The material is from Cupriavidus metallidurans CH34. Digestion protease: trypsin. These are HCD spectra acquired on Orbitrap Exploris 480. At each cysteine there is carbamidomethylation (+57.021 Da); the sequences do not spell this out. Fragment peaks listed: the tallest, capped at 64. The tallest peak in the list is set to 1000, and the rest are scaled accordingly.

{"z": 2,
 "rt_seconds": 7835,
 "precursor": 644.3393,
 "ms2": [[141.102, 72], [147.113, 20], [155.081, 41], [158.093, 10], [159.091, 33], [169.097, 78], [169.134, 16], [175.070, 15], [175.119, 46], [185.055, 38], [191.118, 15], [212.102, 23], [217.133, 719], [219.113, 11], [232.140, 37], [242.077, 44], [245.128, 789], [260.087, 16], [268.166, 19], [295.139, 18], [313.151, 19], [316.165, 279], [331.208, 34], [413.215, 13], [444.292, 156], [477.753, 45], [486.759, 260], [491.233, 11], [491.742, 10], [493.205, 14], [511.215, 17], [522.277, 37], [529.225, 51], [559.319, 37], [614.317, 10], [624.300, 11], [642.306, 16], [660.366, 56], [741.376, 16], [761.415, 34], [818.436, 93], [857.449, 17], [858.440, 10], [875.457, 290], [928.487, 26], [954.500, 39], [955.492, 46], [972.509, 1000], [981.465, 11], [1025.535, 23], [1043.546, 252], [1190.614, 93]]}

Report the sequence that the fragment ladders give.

The precursor has m/z 644.3393 and charge 2+, which gives a neutral mass of 1286.664 Da.

Take water plus a proton (19.018) as the start and read the y series from the C-terminus:
y1 175.119: +156.101 = R
y2 232.140: +57.021 = G
y3 331.208: +99.068 = V
y4 444.292: +113.084 = L/I
y5 559.319: +115.027 = D
y6 660.366: +101.047 = T
y7 761.415: +101.049 = T
y8 818.436: +57.021 = G
y9 875.457: +57.021 = G
y10 972.509: +97.052 = P
y11 1043.546: +71.037 = A
y12 1190.614: +147.068 = F
What is left from the last y ion to MH+: 97.06 = P

b ions, from the N-terminus, starting at a proton (1.007):
b2 245.128: +244.121 = a mass that would fit F + P, or L/I + M
b3 316.165: +71.037 = A
b4 413.215: +97.050 = P

The peptide matched here is PFAPGGTTDIVGR; its mass is calculated as 1286.662 Da. These steps cannot tell L from I.

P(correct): 0.99
Peak assignments: 972.509 y10 | 245.128 b2 | 217.133 a2 | 875.457 y9 | 316.165 b3 | 486.759 y10++ | 1043.546 y11 | 444.292 y4 | 1190.614 y12 | 818.436 y8 | 169.097 AP internal | 141.102 AP-CO internal | 660.366 y6 | 529.225 PGGTTD internal | 955.492 y10-NH3 | 175.119 y1 | 477.753 y10-H2O++ | 155.081 PG internal | 954.500 y10-H2O | 559.319 y5 | 232.140 y2 | 522.277 y11++ | 761.415 y7 | 331.208 y3 | 1025.535 y11-H2O | 212.102 PGG internal | 313.151 PGGT internal | 857.449 y9-H2O | 191.118 FA-CO internal | 413.215 b4 | 219.113 FA internal | 158.093 y1-NH3